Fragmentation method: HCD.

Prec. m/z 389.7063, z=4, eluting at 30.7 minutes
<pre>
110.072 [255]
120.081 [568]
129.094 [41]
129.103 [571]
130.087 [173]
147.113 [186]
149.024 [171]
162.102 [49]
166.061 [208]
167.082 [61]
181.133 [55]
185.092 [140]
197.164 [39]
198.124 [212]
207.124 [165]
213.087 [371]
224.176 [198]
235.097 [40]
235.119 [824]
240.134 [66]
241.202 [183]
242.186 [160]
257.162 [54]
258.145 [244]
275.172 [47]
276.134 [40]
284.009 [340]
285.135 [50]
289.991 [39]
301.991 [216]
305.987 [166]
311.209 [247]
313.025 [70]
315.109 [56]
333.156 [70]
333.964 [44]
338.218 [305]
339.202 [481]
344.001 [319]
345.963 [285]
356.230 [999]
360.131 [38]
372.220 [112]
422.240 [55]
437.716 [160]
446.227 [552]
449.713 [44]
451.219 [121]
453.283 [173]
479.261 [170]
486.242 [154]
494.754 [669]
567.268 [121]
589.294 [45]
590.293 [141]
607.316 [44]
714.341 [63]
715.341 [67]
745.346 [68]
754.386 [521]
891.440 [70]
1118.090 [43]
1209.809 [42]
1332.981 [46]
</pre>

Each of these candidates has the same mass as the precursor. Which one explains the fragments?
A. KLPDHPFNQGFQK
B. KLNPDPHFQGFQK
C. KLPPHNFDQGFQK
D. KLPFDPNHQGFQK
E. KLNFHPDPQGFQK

Candidate B.

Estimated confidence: almost certain
Marked peaks:
147.113  y1
275.172  y2
422.240  y3
479.261  y4
240.134  y4^2
607.316  y5
754.386  y6
891.440  y7
446.227  y7^2
494.754  y8^2
242.186  b2
356.230  b3
453.283  b4
129.103  y1-H2O
130.087  y1-NH3
257.162  y2-H2O
258.145  y2-NH3
590.293  y5-NH3
437.716  y7-NH3^2
486.242  y8-NH3^2
224.176  b2-H2O
338.218  b3-H2O
339.202  b3-NH3
185.092  PD-CO internal
207.124  PH-CO internal
213.087  PD internal
235.119  PH internal
276.134  FQ internal
285.135  HF internal
333.156  FQG internal
567.268  PHFQG internal
714.341  PHFQGF internal
110.072  immonium H
120.081  immonium F